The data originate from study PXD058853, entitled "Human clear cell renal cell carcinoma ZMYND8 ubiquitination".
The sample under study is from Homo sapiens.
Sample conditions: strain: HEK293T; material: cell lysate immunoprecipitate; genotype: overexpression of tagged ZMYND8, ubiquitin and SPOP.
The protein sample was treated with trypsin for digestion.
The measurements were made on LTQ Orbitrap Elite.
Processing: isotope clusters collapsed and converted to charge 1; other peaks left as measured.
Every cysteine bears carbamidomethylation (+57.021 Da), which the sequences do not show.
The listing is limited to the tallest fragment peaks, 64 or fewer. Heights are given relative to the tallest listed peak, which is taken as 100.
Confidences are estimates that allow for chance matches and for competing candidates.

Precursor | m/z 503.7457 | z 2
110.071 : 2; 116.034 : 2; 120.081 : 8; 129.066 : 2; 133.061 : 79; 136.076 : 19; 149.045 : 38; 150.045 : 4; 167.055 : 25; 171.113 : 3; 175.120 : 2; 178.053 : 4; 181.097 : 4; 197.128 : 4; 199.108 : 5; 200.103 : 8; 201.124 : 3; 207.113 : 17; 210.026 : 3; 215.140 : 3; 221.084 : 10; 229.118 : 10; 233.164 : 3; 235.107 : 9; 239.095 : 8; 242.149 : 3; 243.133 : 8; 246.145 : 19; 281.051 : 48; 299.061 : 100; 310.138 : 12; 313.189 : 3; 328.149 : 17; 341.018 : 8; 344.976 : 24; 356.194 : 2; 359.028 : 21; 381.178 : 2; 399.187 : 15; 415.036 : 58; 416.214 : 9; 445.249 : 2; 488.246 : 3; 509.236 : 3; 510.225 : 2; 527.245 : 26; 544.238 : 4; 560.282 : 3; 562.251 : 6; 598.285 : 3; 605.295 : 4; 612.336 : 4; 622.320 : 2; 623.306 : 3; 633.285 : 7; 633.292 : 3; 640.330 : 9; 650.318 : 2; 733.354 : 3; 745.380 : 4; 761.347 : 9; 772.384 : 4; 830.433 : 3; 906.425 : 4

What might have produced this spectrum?
YAPTEAQLN
Confidence: very strong

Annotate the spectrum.
116.034	y1-17
133.061	y1
136.076	imm(Y)
207.113	a2
229.118	y2-17
235.107	b2
246.145	y2
310.138	int(PTE-18)
313.189	int(AQL)
328.149	int(PTE)
356.194	y3-18
399.187	int(APTE)
527.245	int(PTEAQ)
544.238	b5-18
562.251	b5
605.295	a6
633.285	b6
640.330	int(PTEAQL)
733.354	a7
761.347	b7
772.384	y7

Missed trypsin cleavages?
There are none.